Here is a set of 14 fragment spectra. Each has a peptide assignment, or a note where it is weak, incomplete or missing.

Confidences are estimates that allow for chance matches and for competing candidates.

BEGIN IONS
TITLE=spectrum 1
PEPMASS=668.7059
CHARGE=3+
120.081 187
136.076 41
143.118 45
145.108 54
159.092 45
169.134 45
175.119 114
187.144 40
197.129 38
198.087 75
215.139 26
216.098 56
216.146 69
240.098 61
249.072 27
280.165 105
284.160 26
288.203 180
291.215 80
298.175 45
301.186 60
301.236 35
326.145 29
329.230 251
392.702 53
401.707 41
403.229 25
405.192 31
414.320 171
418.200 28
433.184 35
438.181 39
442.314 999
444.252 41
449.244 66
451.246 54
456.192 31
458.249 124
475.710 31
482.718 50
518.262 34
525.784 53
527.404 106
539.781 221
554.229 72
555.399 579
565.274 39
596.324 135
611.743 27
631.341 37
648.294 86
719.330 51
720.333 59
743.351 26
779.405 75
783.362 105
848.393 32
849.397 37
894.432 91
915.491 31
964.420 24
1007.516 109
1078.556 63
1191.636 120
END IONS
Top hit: [iTRAQ4plex]-HHGPQTLYLPVTLSSIP (possible)
Fragment annotation: 401.707 = b6++; 915.491 = b7+; 458.249 = b7++; 1078.556 = b8+; 539.781 = b8++; 1191.636 = b9+; 596.324 = b9++; 298.175 = y3-H2O+; 392.702 = b6-H2O++; 449.244 = b7-H2O++; 136.076 = Y immonium; 145.108 = intact tag

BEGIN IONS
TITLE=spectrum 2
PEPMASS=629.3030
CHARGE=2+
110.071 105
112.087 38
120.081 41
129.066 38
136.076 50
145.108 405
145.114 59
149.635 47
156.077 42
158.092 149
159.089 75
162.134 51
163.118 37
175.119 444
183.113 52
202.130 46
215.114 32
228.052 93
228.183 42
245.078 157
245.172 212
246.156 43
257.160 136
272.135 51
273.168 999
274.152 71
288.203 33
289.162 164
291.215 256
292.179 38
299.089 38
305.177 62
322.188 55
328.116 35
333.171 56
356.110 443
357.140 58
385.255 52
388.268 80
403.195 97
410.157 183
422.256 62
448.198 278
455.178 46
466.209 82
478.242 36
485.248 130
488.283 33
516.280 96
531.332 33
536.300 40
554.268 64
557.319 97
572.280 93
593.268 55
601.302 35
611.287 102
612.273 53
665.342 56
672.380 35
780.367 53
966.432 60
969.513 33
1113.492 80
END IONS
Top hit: [iTRAQ4plex]-FAN[Deamidated]DENMK[iTRAQ4plex] (confident)
Error: -2.9 ppm | Taxon: Mus musculus
Fragment annotation: 291.215 = y1+; 422.256 = y2+; 536.300 = y3+; 665.342 = y4+; 333.171 = y4++; 780.367 = y5+; 448.198 = y6++; 966.432 = y7+; 292.179 = b1+; 478.242 = b3+; 593.268 = b4+; 120.081 = F immonium; 145.108 = intact tag

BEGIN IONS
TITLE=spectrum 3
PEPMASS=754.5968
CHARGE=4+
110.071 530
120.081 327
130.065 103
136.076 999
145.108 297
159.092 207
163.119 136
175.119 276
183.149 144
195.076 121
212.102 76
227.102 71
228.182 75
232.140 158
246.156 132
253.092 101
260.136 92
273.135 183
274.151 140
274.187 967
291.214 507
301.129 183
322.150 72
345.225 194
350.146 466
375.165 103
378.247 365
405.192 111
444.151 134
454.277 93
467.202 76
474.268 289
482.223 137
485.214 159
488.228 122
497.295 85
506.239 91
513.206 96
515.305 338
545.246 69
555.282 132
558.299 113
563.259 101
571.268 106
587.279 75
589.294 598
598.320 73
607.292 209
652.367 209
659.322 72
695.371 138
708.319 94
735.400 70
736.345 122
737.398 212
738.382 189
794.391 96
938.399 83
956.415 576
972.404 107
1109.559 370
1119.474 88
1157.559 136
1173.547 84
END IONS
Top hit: [iTRAQ4plex]-EMTTFSDYPIPDHYPNYM[Oxidation]HHSK[iTRAQ4plex] via the M+1 peak (likely); alternatively [iTRAQ4plex]-EMTTFSDYPIPDHYP[Oxidation]NYMHHSK[iTRAQ4plex] via the M+1 peak (unlikely)
Taxon: Mus musculus
Fragment annotation (top candidate): 291.214 = y1+; 378.247 = y2+; 515.305 = y3+; 652.367 = y4+; 1173.547 = y8+; 587.279 = y8++; 274.151 = b1+; 405.192 = b2+; 506.239 = b3+; 607.292 = b4+; 956.415 = b7+; 1119.474 = b8+; 274.187 = y1-NH3+; 497.295 = y3-H2O+; 735.400 = y5-CH4SO+; 1109.559 = y8-CH4SO+; 555.282 = y8-CH4SO++; 488.228 = b3-H2O+; 736.345 = b5-H2O+; 938.399 = b7-H2O+; 246.156 = a1+; 212.102 = internal PN; 253.092 = internal DH; 273.135 = internal HY-CO; 301.129 = internal HY; 350.146 = internal PDH; 375.165 = internal YPN; 513.206 = internal PDHY; 110.071 = H immonium; 120.081 = F immonium; 136.076 = Y immonium; 145.108 = intact tag

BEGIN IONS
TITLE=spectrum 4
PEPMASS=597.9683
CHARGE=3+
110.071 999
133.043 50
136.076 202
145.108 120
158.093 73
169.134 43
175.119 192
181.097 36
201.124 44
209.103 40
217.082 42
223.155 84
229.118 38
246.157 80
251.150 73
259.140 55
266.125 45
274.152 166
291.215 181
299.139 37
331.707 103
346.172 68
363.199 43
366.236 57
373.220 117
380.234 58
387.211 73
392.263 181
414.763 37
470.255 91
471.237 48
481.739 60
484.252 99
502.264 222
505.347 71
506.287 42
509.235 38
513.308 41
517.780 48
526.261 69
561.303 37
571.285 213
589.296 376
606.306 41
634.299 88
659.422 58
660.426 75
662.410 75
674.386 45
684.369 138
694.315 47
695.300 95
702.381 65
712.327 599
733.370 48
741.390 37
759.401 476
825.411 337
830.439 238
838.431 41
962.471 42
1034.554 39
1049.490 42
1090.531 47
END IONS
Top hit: [iTRAQ4plex]-EVESIGAHLN[Deamidated]AYSTR (probable)
Error: -5.0 ppm | Taxon: Mus musculus
Fragment annotation: 175.119 = y1+; 363.199 = y3+; 526.261 = y4+; 712.327 = y6+; 825.411 = y7+; 962.471 = y8+; 481.739 = y8++; 1090.531 = y10+; 274.152 = b1+; 373.220 = b2+; 502.264 = b3+; 589.296 = b4+; 702.381 = b5+; 759.401 = b6+; 830.439 = b7+; 484.252 = b8++; 158.093 = y1-NH3+; 259.140 = y2-NH3+; 346.172 = y3-NH3+; 509.235 = y4-NH3+; 694.315 = y6-H2O+; 695.300 = y6-NH3+; 571.285 = b4-H2O+; 684.369 = b5-H2O+; 741.390 = b6-H2O+; 246.157 = a1+; 561.303 = a4+; 674.386 = a5+; 201.124 = internal SI; 209.103 = internal AH; 217.082 = internal ES; 223.155 = internal HL-CO; 229.118 = internal VE; 251.150 = internal HL; 266.125 = internal GAH; 110.071 = H immonium; 136.076 = Y immonium; 145.108 = intact tag

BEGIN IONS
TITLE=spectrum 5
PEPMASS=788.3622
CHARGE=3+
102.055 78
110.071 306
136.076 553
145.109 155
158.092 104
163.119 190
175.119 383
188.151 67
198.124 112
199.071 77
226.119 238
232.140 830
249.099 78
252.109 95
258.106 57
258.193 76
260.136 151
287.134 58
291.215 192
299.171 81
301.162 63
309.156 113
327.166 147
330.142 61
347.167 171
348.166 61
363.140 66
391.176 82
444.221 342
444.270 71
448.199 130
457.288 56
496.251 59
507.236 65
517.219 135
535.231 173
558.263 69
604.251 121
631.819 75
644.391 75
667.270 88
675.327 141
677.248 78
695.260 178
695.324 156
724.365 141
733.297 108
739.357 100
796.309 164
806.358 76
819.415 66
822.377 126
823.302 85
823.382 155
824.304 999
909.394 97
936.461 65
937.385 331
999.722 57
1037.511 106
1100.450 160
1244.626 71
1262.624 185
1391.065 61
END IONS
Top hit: [iTRAQ4plex]-DMGSC[Carbamidomethyl]EIYPQTIQHNPN[Deamidated]GR via the M+1 peak (probable)
Taxon: Mus musculus
Fragment annotation: 175.119 = y1+; 232.140 = y2+; 347.167 = y3+; 444.221 = y4+; 558.263 = y5+; 695.324 = y6+; 348.166 = y6++; 823.382 = y7+; 936.461 = y8+; 1037.511 = y9+; 1262.624 = y11+; 631.819 = y11++; 260.136 = b1+; 391.176 = b2+; 448.199 = b3+; 535.231 = b4+; 695.260 = b5+; 824.304 = b6+; 937.385 = b7+; 1100.450 = b8+; 158.092 = y1-NH3+; 330.142 = y3-NH3+; 806.358 = y7-NH3+; 517.219 = b4-H2O+; 677.248 = b5-H2O+; 507.236 = a4+; 667.270 = a5+; 796.309 = a6+; 909.394 = a7+; 198.124 = internal PQ-CO; 226.119 = internal PQ; 252.109 = internal HN; 309.156 = internal PQT-H2O; 327.166 = internal PQT; 102.055 = E immonium; 110.071 = H immonium; 136.076 = Y immonium; 145.109 = intact tag

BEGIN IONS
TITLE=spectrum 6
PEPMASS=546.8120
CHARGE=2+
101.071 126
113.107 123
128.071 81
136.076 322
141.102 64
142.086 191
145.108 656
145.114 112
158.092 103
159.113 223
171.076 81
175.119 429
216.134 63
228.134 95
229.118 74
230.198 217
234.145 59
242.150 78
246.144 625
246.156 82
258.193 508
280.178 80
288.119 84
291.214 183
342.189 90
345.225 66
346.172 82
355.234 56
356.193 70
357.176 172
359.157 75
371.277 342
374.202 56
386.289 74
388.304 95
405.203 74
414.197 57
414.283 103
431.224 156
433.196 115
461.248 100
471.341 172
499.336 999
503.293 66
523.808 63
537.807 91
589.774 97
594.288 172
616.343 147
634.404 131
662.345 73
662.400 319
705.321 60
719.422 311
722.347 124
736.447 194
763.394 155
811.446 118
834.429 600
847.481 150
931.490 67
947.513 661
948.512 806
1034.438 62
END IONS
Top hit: [iTRAQ4plex]-IATDALSTR via the M+1 peak (confident)
Taxon: Mus musculus
Fragment annotation: 175.119 = y1+; 662.345 = y6+; 763.394 = y7+; 834.429 = y8+; 258.193 = b1+; 616.343 = b5+; 158.092 = y1-NH3+; 346.172 = y3-NH3+; 230.198 = a1+; 145.108 = intact tag

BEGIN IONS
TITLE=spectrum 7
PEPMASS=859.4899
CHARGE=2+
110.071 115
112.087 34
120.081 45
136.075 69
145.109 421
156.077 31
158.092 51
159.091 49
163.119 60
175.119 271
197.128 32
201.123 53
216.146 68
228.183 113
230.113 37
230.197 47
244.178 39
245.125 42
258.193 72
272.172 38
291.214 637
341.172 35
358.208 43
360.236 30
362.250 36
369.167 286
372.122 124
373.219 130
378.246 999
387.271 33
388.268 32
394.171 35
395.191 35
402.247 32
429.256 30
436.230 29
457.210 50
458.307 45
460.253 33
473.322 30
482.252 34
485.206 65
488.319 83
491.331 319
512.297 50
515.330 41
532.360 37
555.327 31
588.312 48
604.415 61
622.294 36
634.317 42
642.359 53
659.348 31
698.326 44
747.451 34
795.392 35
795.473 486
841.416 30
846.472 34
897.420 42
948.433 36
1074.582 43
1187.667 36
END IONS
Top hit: [iTRAQ4plex]-AVNTILDLVHHANR via the M+1 peak (possible)
Fragment annotation: 175.119 = y1+; 634.317 = y5+; 846.472 = y7+; 1074.582 = y9+; 1187.667 = y10+; 216.146 = b1+; 429.256 = b3+; 158.092 = y1-NH3+; 512.297 = b4-H2O+; 110.071 = H immonium; 112.087 = R-NH3 immonium; 145.109 = intact tag

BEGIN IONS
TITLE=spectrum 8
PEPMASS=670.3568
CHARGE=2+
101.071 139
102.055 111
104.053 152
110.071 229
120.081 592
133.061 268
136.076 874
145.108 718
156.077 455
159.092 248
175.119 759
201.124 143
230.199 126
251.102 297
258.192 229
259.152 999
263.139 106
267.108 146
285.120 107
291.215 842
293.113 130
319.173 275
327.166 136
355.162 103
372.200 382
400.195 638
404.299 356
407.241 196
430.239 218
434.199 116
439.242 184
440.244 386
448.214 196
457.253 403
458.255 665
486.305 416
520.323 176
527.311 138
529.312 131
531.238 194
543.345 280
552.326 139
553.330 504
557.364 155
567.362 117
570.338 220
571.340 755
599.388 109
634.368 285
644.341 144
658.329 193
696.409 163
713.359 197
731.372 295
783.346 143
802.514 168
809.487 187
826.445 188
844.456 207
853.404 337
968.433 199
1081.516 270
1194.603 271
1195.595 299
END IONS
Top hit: [iTRAQ4plex]-LLDLYESADR via the M+1 peak (confident)
Taxon: Mus musculus
Fragment annotation: 175.119 = y1+; 448.214 = y4+; 853.404 = y7+; 968.433 = y8+; 1081.516 = y9+; 258.192 = b1+; 486.305 = b3+; 599.388 = b4+; 230.199 = a1+; 102.055 = E immonium; 136.076 = Y immonium; 145.108 = intact tag

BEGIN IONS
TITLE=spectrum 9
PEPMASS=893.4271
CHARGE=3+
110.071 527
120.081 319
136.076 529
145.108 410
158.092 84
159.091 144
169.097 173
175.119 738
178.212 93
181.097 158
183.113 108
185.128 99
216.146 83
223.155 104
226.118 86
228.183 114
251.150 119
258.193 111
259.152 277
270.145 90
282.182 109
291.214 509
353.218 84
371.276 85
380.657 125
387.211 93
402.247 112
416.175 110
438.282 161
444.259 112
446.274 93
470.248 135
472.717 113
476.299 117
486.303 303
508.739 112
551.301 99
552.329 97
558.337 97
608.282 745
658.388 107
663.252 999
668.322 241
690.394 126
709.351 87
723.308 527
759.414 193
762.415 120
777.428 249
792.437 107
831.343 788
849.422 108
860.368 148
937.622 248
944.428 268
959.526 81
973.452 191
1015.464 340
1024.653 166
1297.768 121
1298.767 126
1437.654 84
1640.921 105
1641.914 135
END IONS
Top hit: [iTRAQ4plex]-NEC[Carbamidomethyl]DPALALLSDYVLHN[Deamidated]SNTMR (confident)
Error: -0.1 ppm | Taxon: Mus musculus
Fragment annotation: 175.119 = y1+; 608.282 = y5+; 723.308 = y6+; 860.368 = y7+; 973.452 = y8+; 1437.654 = y12+; 259.152 = b1+; 663.252 = b4+; 831.343 = b6+; 944.428 = b7+; 1015.464 = b8+; 158.092 = y1-NH3+; 169.097 = internal PA; 185.128 = internal AL; 223.155 = internal LH-CO; 251.150 = internal LH; 282.182 = internal PAL; 353.218 = internal PALA; 110.071 = H immonium; 136.076 = Y immonium; 145.108 = intact tag

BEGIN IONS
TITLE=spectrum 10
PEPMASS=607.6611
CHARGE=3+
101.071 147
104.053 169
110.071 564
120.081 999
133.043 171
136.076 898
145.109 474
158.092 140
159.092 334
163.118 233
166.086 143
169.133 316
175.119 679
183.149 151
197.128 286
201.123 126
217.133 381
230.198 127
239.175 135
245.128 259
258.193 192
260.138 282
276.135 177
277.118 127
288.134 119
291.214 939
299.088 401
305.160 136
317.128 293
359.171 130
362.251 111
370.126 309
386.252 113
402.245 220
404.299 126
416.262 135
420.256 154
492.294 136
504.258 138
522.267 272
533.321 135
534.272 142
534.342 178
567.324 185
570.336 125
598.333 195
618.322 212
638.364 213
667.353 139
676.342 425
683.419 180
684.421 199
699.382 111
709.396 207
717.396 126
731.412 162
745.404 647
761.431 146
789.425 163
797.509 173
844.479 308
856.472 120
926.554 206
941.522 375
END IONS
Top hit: LDK[iTRAQ4plex]ESYPVFYLFR (confident)
Error: -0.9 ppm | Taxon: Mus musculus
Fragment annotation: 175.119 = y1+; 598.333 = y4+; 745.404 = y5+; 844.479 = y6+; 941.522 = y7+; 717.396 = b5+; 158.092 = y1-NH3+; 305.160 = y2-NH3+; 699.382 = b5-H2O+; 201.123 = a2+; 120.081 = F immonium; 136.076 = Y immonium; 145.109 = intact tag

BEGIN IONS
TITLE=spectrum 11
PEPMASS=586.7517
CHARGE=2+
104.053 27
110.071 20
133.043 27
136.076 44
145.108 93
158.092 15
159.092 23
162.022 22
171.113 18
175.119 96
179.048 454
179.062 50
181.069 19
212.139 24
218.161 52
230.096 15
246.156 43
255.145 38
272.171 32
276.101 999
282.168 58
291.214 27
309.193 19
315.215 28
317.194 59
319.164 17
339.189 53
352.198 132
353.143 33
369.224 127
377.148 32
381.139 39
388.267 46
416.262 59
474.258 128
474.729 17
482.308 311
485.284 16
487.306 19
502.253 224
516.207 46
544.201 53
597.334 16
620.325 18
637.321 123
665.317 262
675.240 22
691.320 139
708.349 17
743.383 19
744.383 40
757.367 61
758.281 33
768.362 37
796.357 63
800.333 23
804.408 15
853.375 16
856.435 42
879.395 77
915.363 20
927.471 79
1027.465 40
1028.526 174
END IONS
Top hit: [iTRAQ4plex]-HGYYMTPC[Carbamidomethyl] (confident)
Error: -2.0 ppm | Taxon: Mus musculus
Fragment annotation: 179.048 = y1+; 276.101 = y2+; 377.148 = y3+; 282.168 = b1+; 339.189 = b2+; 502.253 = b3+; 665.317 = b4+; 796.357 = b5+; 879.395 = b6-H2O+; 474.258 = a3+; 637.321 = a4+; 768.362 = a5+; 104.053 = M immonium; 110.071 = H immonium; 133.043 = C(cam) immonium; 136.076 = Y immonium; 145.108 = intact tag

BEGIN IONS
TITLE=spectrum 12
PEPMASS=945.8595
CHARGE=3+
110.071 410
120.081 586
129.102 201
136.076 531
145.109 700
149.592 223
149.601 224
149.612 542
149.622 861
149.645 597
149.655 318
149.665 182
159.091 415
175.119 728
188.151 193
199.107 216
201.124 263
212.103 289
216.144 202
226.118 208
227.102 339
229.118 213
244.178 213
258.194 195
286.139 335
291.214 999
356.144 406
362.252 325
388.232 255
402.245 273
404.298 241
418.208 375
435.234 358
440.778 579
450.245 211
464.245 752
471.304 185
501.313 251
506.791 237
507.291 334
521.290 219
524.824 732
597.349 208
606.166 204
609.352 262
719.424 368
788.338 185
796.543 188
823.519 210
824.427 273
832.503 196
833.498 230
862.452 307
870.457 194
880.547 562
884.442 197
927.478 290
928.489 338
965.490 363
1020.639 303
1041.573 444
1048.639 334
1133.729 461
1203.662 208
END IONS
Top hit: [iTRAQ4plex]-LRPGLAAGPALIAN[Deamidated]GDELVAAVWPYR (likely); alternatively [iTRAQ4plex]-LRPGLAAGPALIANGDELVAAVWPYR via the M+1 peak (unlikely)
Fragment annotation (top candidate): 175.119 = y1+; 435.234 = y3+; 862.452 = y7+; 1203.662 = y10+; 258.194 = b1+; 823.519 = b7+; 880.547 = b8+; 440.778 = b8++; 1048.639 = b10+; 524.824 = b10++; 418.208 = y3-NH3+; 1020.639 = a10+; 226.118 = internal AGP; 136.076 = Y immonium; 159.091 = W immonium; 145.109 = intact tag

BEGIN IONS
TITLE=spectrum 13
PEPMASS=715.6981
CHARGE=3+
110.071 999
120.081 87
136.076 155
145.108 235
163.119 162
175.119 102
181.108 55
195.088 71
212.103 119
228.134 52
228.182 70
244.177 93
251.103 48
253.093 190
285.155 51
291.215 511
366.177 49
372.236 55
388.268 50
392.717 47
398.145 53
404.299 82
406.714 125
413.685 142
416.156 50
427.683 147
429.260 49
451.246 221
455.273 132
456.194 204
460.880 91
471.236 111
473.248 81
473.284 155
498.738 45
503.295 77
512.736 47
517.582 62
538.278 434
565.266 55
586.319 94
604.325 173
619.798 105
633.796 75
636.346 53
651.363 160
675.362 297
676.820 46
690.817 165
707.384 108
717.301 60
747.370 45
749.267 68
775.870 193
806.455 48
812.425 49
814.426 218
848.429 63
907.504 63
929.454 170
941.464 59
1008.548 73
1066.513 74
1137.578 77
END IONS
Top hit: [iTRAQ4plex]-C[Carbamidomethyl]VN[Ammonia-loss]SEHGLLTTVAYQLGR (possible)
Fragment annotation: 175.119 = y1+; 473.284 = y4+; 636.346 = y5+; 707.384 = y6+; 806.455 = y7+; 907.504 = y8+; 1008.548 = y9+; 717.301 = b5+; 427.683 = b6++; 456.194 = b7++; 512.736 = b8++; 619.798 = b10++; 455.273 = y4-H2O+; 814.426 = y15-NH3++; 110.071 = H immonium; 136.076 = Y immonium; 145.108 = intact tag

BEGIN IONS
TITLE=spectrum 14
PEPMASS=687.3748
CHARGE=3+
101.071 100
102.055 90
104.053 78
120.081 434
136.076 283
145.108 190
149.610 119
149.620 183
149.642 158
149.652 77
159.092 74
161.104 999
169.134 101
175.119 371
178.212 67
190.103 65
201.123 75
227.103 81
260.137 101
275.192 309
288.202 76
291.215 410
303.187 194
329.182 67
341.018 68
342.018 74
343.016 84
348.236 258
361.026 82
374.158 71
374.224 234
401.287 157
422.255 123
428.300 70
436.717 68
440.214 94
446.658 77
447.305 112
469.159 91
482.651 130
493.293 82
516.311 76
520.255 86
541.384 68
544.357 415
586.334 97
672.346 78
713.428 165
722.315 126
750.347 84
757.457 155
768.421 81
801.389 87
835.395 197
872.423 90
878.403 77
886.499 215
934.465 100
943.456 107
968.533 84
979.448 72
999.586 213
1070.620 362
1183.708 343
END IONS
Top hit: [iTRAQ4plex]-ILGLGDLGC[Carbamidomethyl]N[Deamidated]GMGIPVGK[iTRAQ4plex] (likely)
Fragment annotation: 291.215 = y1+; 348.236 = y2+; 447.305 = y3+; 544.357 = y4+; 428.300 = b3+; 541.384 = b4+; 713.428 = b6+; 104.053 = M immonium; 145.108 = intact tag

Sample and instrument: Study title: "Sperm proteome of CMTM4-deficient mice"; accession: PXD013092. Material from Mus musculus was analysed. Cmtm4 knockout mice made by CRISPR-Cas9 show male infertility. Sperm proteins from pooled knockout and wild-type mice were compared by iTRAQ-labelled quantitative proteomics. The sample: material: sperm; itraq mix: Cmtm4 knockout and wild type. Proteins were digested with trypsin. MS/MS acquired on Q Exactive.